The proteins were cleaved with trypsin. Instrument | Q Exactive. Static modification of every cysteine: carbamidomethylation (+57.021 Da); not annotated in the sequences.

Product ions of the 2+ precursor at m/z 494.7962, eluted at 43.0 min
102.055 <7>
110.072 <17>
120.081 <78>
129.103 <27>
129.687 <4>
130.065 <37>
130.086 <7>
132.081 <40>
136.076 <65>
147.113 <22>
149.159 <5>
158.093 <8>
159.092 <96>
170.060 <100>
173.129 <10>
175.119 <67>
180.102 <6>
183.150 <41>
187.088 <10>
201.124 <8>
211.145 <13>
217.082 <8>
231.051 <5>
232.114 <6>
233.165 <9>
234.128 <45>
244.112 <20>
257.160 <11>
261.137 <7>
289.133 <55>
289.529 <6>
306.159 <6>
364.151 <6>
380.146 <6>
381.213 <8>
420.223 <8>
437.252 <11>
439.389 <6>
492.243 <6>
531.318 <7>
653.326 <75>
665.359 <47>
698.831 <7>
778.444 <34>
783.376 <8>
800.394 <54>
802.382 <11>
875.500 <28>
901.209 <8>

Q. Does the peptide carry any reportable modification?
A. No, none.

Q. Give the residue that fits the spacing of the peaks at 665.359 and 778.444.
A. Subtraction gives 113.085, which matches the residue mass of leucine or isoleucine (L/I) (113.084).

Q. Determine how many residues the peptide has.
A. 9 residues.

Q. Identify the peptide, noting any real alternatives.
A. LPIGVQSFK - 99%

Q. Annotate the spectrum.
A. y1 at 147.113, y3 at 381.213, y6 at 665.359, y7 at 778.444, y8 at 875.500, b2 at 211.145, y1-H2O at 129.103, y1-NH3 at 130.086, y4-NH3 at 492.243, a2 at 183.150, F immonium at 120.081

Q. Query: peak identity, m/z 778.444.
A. m/z 778.444 represents y7, namely the last 7 residues (IGVQSFK), charge 1+.

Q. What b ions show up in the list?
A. b2.